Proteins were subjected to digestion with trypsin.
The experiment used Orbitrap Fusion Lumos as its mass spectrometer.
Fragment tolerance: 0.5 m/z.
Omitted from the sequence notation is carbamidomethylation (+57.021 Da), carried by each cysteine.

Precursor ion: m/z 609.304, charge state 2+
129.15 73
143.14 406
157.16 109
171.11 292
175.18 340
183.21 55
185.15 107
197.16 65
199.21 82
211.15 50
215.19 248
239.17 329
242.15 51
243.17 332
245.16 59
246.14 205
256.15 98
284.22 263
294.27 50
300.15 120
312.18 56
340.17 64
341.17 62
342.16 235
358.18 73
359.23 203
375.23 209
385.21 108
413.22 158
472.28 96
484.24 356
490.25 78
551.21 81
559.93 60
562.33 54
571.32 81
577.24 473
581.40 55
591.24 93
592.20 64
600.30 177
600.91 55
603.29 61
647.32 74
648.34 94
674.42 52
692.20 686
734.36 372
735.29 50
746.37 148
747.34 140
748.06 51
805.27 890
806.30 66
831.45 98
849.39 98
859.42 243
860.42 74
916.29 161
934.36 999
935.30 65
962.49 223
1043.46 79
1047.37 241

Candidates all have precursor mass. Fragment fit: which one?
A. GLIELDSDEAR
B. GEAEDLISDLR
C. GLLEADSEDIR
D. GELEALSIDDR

Candidate A, GLIELDSDEAR.

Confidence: almost certain, 99%
Peak annotations:
y(1): 175.18
y(2): 246.14
y(3): 375.23
y(4): 490.25
y(5): 577.24
y(6): 692.20
y(7): 805.27
y(8): 934.36
y(9): 1047.37
b(2): 171.11
b(3): 284.22
b(4): 413.22
b(10): 1043.46
y(1)-H2O: 157.16
y(3)-NH3: 358.18
y(4)-H2O: 472.28
y(8)-H2O: 916.29
a(2): 143.14
a(3): 256.15
a(4): 385.21
p-H2O++: 600.30
y(7) iso1: 806.30
y(8) iso1: 935.30